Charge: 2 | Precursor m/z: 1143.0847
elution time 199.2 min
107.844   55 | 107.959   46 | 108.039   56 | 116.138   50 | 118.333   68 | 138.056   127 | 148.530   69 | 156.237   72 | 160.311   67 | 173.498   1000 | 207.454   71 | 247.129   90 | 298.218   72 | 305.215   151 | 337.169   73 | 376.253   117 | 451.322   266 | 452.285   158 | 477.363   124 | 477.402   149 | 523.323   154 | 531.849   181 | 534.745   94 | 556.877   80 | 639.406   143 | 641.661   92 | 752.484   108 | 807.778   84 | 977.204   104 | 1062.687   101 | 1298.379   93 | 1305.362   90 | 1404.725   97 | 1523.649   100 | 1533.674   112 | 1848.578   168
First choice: [+304.2071]-FAESMGFTNEDLSTK[+304.2071] [strong]
Elemental formula: C88[13C]14H159N19[15N]4O33S
Bonds covered: 5 of 14
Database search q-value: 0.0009
Neutral mass: 2284.155 Da
Annotated peaks: 305.215 is whole tag, 451.322 is y(1), 452.285 is b(1), 523.323 is b(2), 639.406 is y(3), 752.484 is y(4), 1533.674 is b(11)

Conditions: In terms of species, the sample is from Mus musculus. Enzyme: trypsin. The instrument in this experiment was Orbitrap Fusion; ions were fragmented by HCD.